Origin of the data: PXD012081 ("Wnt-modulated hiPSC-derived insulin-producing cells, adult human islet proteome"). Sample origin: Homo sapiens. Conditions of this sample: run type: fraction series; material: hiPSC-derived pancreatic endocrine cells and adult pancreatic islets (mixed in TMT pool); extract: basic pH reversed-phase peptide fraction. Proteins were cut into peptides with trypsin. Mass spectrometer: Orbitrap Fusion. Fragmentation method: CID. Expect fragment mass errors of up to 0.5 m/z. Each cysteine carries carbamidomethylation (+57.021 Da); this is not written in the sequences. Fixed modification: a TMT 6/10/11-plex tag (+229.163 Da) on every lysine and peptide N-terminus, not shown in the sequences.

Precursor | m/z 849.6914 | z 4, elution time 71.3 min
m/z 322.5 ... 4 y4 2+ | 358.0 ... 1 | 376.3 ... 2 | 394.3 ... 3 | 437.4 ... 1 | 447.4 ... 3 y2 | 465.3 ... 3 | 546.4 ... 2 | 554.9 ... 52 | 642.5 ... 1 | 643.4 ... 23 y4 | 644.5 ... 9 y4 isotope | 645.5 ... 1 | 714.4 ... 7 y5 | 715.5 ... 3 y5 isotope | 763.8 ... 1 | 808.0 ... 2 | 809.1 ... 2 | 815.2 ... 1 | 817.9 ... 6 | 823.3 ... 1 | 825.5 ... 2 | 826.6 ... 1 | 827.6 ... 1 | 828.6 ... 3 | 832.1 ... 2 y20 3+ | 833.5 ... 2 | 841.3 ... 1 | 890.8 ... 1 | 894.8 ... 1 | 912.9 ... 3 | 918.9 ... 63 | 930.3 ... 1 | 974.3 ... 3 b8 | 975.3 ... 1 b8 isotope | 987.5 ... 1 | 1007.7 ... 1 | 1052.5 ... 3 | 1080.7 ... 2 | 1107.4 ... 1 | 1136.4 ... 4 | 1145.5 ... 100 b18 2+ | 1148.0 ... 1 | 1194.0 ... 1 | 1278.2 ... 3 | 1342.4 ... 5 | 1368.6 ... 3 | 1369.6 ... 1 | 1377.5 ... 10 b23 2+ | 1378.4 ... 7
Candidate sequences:
1) LASAEDSAPADKDEDEGEPPAQAPVAK [0.99]
PTMs: only the fixed ones
Calculated mass: 3394.7349 Da
Precursor error: +0.5 ppm
Intensity explained: 46%
Bonds covered: 6 of 26
Protein match: Isoform 2 of Coiled-coil and C2 domain-containing protein 1B (CC2D1B, Q5T0F9-2)
Location: 472-498